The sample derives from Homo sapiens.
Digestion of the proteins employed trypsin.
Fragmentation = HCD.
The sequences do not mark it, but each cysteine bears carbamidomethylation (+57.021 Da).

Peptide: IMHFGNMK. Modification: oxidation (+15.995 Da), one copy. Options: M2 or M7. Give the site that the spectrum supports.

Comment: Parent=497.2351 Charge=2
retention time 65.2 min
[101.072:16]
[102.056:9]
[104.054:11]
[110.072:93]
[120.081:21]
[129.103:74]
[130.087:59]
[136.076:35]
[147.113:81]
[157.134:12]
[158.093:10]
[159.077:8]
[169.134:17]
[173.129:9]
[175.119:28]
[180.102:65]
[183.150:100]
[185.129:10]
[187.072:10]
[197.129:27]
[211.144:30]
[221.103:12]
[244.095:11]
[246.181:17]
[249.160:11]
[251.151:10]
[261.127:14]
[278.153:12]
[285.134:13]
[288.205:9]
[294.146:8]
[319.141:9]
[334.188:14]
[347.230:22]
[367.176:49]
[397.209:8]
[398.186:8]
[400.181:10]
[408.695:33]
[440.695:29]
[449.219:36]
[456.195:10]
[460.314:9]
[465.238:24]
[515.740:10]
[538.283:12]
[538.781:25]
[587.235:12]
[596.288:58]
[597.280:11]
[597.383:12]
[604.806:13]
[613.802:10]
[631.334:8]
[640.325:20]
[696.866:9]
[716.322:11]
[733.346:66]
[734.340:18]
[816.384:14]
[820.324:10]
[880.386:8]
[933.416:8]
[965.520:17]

Site = M2; peptide = IM[+15.9949]HFGNMK. Ion(s) y6^2+ at 367.176, y5 at 596.288 and y6 at 733.346: match for M2, no match for M7.

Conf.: 0.99
Fragment matches:
mz,ion
147.113,y1
278.153,y2
449.219,y4
596.288,y5
733.346,y6
367.176,y6^2+
880.386,y7
440.695,y7^2+
261.127,b2
398.186,b3
716.322,b6
129.103,y1-H2O
130.087,y1-NH3
816.384,y7-CH4SO
408.695,y7-CH4SO^2+
197.129,b2-CH4SO
334.188,b3-CH4SO
538.283,b5-CH4SO
465.238,precursor-CH4SO^2+
319.141,int FGN
104.054,immonium M
110.072,immonium H
120.081,immonium F